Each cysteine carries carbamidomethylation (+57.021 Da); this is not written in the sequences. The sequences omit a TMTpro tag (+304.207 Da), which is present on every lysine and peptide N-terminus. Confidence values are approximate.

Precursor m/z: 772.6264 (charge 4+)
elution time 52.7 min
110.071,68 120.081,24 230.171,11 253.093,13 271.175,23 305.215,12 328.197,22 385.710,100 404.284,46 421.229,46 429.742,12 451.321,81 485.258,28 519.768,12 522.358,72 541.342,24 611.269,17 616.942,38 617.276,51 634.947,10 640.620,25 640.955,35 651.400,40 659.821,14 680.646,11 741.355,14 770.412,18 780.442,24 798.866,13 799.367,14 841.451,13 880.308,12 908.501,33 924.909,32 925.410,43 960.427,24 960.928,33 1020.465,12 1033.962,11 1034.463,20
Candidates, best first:
1. VHNDAQSFDYDHDAFLGAEEAK (confidence 99%)
Monoisotopic mass: 3086.4867 Da | Error: -3.3 ppm | Explained intensity: 93% | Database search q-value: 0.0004 | Protein's organism: Homo sapiens | Measured neutral mass: 3086.476 Da
Interpreted peaks: H immonium = 110.071, F immonium = 120.081, internal DH = 253.093, b2++ = 271.175, intact tag = 305.215, b3++ = 328.197, b4++ = 385.710, b1+ = 404.284, b5++ = 421.229, y1+ = 451.321, b6++ = 485.258, b7-H2O++ = 519.768, y2+ = 522.358, b2+ = 541.342, b13+++ = 616.942, b13+++ iso1 = 617.276, b14+++ = 640.620, b14+++ iso1 = 640.955, y3+ = 651.400, b9++ = 659.821, b10++ = 741.355, b4+ = 770.412, y4+ = 780.442, b11++ = 798.866, b11++ iso1 = 799.367, b5+ = 841.451, y6+ = 908.501, b13++ = 924.909, b13++ iso1 = 925.410, b14++ = 960.427, b14++ iso1 = 960.928, b15++ = 1033.962, b15++ iso1 = 1034.463

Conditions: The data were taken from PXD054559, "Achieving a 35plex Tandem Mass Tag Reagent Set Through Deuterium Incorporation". Taxonomy: Homo sapiens. The sample: material: cells. The digesting enzyme was trypsin. Fragmentation type: HCD.